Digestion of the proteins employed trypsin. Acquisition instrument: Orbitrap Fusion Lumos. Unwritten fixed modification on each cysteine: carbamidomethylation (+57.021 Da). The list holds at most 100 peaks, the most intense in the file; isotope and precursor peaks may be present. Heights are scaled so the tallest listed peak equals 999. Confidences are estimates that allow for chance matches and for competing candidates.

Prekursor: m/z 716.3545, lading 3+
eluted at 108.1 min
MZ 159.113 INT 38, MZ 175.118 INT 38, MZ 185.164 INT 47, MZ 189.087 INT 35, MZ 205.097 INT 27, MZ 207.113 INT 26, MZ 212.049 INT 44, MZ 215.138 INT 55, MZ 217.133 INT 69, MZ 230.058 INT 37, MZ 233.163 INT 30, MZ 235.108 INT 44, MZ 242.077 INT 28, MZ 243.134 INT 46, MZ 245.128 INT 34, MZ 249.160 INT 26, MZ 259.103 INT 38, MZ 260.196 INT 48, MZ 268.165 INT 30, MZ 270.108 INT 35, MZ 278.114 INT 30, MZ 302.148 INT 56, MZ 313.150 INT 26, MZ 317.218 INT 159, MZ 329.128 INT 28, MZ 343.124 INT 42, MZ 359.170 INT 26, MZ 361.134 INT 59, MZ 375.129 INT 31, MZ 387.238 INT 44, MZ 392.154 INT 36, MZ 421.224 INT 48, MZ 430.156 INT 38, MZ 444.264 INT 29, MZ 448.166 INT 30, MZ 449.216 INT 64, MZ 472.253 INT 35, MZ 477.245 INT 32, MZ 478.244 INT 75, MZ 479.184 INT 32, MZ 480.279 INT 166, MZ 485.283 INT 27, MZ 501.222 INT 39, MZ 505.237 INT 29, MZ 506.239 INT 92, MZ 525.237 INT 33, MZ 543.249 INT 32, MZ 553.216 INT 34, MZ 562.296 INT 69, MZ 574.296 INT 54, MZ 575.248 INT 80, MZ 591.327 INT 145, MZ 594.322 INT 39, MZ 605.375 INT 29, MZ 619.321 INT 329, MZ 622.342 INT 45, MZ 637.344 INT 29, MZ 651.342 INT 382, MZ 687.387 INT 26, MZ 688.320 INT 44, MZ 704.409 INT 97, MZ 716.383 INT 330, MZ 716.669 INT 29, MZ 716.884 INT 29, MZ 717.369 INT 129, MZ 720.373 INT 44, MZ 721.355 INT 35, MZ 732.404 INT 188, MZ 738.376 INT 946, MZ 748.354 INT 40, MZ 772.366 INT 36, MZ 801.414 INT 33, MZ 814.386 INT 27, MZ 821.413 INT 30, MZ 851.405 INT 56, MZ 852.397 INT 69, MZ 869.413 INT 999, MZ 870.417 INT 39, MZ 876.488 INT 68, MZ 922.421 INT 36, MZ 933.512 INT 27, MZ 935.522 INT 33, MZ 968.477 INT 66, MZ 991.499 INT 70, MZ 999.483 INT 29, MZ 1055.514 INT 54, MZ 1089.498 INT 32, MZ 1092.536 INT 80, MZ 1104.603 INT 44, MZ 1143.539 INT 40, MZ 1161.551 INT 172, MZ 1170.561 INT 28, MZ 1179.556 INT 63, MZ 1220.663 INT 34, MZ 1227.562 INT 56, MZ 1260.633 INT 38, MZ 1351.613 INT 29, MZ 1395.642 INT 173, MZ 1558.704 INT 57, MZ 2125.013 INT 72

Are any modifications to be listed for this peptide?
Negative.

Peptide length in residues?
Its length is 21 residues.

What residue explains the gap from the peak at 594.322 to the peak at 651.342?
Taking the difference yields 57.020, in agreement with glycine (G), residue mass 57.021.

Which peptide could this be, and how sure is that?
  LGPFGFISTGDSVMSGNYGLK (99%)

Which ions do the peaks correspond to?
260.196 -> y2 +LK; 317.218 -> y3 +G; 159.113 -> y3²⁺; 480.279 -> y4 +Y; 594.322 -> y5 +N; 651.342 -> y6 +G; 738.376 -> y7 +S; 869.413 -> y8 +M; 968.477 -> y9 +V; 1055.514 -> y10 +S; 1227.562 -> y12 +GD; 268.165 -> b3 +LGP; 472.253 -> b5 +FG; 619.321 -> b6 +F; 732.404 -> b7 +I; 1092.536 -> b11; 1179.556 -> b12 +S; 721.355 -> y7-NH3; 851.405 -> y8-H2O; 852.397 -> y8-NH3; 1161.551 -> b12-H2O; 1260.633 -> b13-H2O; 591.327 -> a6; 704.409 -> a7; 189.087 -> internal-ST; 205.097 -> internal-FG; 217.133 -> internal-PF-CO; 245.128 -> internal-PF; 259.103 -> internal-SGN; 278.114 -> internal-NY; 302.148 -> internal-GPF; 359.170 -> internal-GPFG; 361.134 -> internal-STGD; 392.154 -> internal-GNYG; 449.216 -> internal-PFGF; 562.296 -> internal-PFGFI; 870.417 -> y8 iso1